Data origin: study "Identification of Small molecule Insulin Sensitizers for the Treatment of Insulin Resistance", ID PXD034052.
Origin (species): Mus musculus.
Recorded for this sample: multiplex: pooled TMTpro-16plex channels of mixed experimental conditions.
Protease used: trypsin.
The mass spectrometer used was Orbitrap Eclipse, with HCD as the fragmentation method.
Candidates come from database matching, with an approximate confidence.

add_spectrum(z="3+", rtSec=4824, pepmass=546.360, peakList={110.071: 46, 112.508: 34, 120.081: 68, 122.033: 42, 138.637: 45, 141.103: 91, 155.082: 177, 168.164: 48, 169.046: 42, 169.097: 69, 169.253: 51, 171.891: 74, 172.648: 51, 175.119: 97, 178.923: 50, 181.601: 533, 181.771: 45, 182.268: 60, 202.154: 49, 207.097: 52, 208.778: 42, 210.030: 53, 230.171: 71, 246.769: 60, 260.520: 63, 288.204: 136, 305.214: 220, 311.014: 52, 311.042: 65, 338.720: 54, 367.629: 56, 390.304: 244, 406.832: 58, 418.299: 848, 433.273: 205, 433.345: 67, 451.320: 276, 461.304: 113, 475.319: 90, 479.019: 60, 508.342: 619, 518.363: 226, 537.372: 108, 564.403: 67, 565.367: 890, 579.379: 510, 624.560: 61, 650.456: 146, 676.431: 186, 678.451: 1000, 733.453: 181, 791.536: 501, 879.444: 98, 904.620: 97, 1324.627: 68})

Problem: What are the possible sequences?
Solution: [TMTpro]-LFLLLGPAGK[TMTpro]
Assignment confidence: secure

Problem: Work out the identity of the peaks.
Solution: Imm-F at 120.081; internal-PA-CO at 141.103; internal-GP at 155.082; internal-PA at 169.097; tag ion at 305.214; y4^2+ at 338.720; a1 at 390.304; b1 at 418.299; y1 at 451.320; y2 at 508.342; a2 at 537.372; b2 at 565.367; y3 at 579.379; a3 at 650.456; y4 at 676.431; b3 at 678.451; y5 at 733.453; b4 at 791.536; b5 at 904.620

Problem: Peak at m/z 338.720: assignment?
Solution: At m/z 338.720 the ion is y4^2+, which denotes the last 4 residues (PAGK), charge 2+.

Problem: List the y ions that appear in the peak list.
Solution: y1, y2, y3, y4 and y5.